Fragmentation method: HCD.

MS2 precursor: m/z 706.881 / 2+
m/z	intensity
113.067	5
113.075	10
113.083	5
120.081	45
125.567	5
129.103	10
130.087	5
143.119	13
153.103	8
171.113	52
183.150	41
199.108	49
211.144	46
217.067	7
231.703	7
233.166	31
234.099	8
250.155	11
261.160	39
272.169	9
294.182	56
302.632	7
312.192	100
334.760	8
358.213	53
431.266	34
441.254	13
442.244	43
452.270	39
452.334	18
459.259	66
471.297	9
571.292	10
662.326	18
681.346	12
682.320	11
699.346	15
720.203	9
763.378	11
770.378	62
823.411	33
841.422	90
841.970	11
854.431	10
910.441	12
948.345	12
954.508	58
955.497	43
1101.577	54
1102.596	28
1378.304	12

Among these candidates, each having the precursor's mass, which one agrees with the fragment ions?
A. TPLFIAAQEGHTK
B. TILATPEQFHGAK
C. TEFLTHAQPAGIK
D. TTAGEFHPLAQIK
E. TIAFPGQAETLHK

TPLFIAAQEGHTK (A). b and y ions with a match: 10 for A, 0 for B, 0 for C, 0 for D and 1 for E.

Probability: 0.99
Fragment matches: 442.24 = y4, 571.29 = y5, 699.35 = y6, 770.38 = y7, 841.42 = y8, 954.51 = y9, 1101.58 = y10, 199.11 = b2, 312.19 = b3, 459.26 = b4, 129.10 = y1-H2O, 130.09 = y1-NH3, 681.35 = y6-H2O, 682.32 = y6-NH3, 823.41 = y8-H2O, 294.18 = b3-H2O, 441.25 = b4-H2O, 171.11 = a2, 431.27 = a4, 183.15 = int. PL-CO, 211.14 = int. PL, 233.17 = int. LF-CO, 261.16 = int. LF, 358.21 = int. PLF, 471.30 = int. PLFI, 120.08 = immonium F